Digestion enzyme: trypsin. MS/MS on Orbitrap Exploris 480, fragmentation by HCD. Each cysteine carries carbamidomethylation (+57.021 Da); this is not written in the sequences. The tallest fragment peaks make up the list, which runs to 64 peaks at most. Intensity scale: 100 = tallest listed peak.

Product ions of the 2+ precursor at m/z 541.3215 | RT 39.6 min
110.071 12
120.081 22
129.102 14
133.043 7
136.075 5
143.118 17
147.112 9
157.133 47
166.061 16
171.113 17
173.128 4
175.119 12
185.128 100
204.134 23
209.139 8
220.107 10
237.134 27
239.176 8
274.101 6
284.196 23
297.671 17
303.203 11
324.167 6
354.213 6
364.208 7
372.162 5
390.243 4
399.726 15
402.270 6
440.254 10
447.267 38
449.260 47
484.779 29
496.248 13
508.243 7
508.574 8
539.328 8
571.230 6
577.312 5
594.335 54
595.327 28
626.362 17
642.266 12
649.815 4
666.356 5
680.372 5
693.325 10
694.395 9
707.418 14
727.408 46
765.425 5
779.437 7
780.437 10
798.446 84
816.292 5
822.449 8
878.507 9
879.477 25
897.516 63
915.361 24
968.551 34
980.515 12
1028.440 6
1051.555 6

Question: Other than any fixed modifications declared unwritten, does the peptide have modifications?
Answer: No modification to report.

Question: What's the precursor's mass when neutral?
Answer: The expression (m/z − 1.00728) × 2 evaluates to 1080.628 Da.

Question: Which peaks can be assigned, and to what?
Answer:
- y1 +K, 147.112
- y2 +G, 204.134
- y3 +V, 303.203
- y4 +V, 402.270
- y5 +H, 539.328
- y6 +S, 626.362
- y7 +T, 727.408
- y7 2+, 364.208
- y8 +A, 798.446
- y8 2+, 399.726
- y9 +V, 897.516
- y9 2+, 449.260
- y10 +A, 968.551
- y10 2+, 484.779
- b2 +IA, 185.128
- b3 +V, 284.196
- b7, 680.372
- b8 +V, 779.437
- b9 +V, 878.507
- y1-H2O, 129.102
- y8-H2O, 780.437
- y9-H2O 2+, 440.254
- a2, 157.133
- internal AV-CO, 143.118
- internal AV, 171.113
- Imm-H, 110.071

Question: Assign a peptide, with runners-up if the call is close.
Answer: IAVATSHVVGK
How sure: 99%
Looks chimeric with: VHSSCATGDIFGSKR (3+), giving y1 175.119, b2 237.134, b3 324.167, y3 390.243, y4 447.267, b5 571.230, y5 594.335, b6 642.266, y6 707.418, y7 822.449, b9 915.361, y9 980.515, b10 1028.440, y10 1051.555